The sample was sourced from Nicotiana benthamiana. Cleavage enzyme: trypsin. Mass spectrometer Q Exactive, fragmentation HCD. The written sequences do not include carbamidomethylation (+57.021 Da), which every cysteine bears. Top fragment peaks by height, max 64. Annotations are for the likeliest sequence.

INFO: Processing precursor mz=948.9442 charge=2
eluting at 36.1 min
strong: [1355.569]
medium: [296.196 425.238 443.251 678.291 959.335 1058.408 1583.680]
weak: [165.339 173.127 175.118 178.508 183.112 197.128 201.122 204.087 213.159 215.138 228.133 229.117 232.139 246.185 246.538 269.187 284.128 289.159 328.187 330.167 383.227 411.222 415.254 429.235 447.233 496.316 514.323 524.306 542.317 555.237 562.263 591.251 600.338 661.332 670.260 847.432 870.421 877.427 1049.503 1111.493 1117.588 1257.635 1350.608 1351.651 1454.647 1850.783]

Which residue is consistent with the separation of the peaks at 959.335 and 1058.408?
Observed difference: 99.073. Matching residue: valine (V). Residue mass: 99.068.

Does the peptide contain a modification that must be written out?
Negative.

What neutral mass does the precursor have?
Multiplying (m/z − 1.00728) by 2 gives a neutral mass of 1895.874 Da.

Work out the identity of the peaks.
175.12 y(1) +R; 232.14 y(2) +G; 555.24 y(4) +CY; 670.26 y(5) +D; 959.34 y(7) +CE; 1058.41 y(8) +V; 1355.57 y(11) +PTV; 678.29 y(11)++; 1454.65 y(12) +V; 1583.68 y(13) +E; 215.14 b(2) +LT; 443.25 b(4) +VE; 542.32 b(5) +V; 197.13 b(2)-H2O; 296.20 b(3)-H2O; 425.24 b(4)-H2O; 524.31 b(5)-H2O; 415.25 a(4); 514.32 a(5); 173.13 internal TV-CO; 183.11 internal TV-H2O; 201.12 internal TV; 229.12 internal VE; 328.19 internal VEV; 330.17 internal TVE; 429.24 internal TVEV

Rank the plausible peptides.
LTVEVPTVVCEDCYGR
Confidence: confident

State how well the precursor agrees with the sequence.
Error -1.0 ppm vs. calculated m/z 948.9451.

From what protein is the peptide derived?
peptidylprolyl isomerase (LOC104227984, A0A1U7WWP6, Nicotiana sylvestris), residues 103 to 118 (shared; other genes: 2).

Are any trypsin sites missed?
There are none.

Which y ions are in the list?
y1, y2, y4, y5, y7, y8, y11, y12 and y13.